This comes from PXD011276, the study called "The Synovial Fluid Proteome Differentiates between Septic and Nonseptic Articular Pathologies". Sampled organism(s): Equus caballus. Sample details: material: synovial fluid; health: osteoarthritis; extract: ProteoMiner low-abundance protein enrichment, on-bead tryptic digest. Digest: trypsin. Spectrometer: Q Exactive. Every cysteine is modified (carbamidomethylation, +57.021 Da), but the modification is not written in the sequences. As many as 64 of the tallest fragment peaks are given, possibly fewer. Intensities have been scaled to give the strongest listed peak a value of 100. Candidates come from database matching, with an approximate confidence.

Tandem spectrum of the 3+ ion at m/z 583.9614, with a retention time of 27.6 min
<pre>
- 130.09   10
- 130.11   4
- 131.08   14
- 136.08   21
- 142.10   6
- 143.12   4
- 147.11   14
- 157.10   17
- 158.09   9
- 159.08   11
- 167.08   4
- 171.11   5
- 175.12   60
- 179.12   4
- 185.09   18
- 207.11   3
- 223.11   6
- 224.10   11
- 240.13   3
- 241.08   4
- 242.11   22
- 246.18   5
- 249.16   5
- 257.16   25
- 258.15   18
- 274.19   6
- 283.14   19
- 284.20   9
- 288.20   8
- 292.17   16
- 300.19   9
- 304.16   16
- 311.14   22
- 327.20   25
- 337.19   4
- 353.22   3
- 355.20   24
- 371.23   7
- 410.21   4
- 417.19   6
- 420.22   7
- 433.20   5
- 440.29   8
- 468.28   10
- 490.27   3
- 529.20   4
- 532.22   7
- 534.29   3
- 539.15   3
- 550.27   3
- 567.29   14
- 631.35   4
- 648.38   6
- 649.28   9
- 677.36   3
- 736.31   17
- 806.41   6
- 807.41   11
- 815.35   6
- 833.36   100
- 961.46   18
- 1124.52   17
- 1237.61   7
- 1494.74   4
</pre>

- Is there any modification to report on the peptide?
  No, there is none to report.

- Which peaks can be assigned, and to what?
  175.12 -> y1 | 304.16 -> y2 | 433.20 -> y3 | 649.28 -> y5 | 736.31 -> y6 | 833.36 -> y7 | 417.19 -> y7 2+ | 961.46 -> y8 | 1124.52 -> y9 | 1237.61 -> y10 | 1494.74 -> y13 | 159.08 -> b2 | 158.09 -> y1-NH3 | 815.35 -> y7-H2O | 131.08 -> a2 | 143.12 -> int. GI-CO | 157.10 -> int. PS-CO | 167.08 -> int. PS-H2O | 171.11 -> int. GI | 185.09 -> int. PS | 224.10 -> int. PSG-H2O | 240.13 -> int. SGI-H2O | 242.11 -> int. PSG | 258.15 -> int. SGI | 284.20 -> int. GIL | 292.17 -> int. YK | 355.20 -> int. PSGI | 371.23 -> int. SGIL | 468.28 -> int. PSGIL | 631.35 -> int. PSGILY | 136.08 -> imm Y

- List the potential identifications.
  {"GTPSGILYKPSSEEER": 0.99}

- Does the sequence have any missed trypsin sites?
  No.

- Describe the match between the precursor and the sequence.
  We calculate m/z 583.9600, so the error is +2.4 ppm.

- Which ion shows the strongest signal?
  m/z 833.36 represents y7, namely the last 7 residues (PSSEEER), charge 1+.

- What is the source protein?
  CD5 molecule like (CD5L, A0A9L0TP99), residues 114 to 129.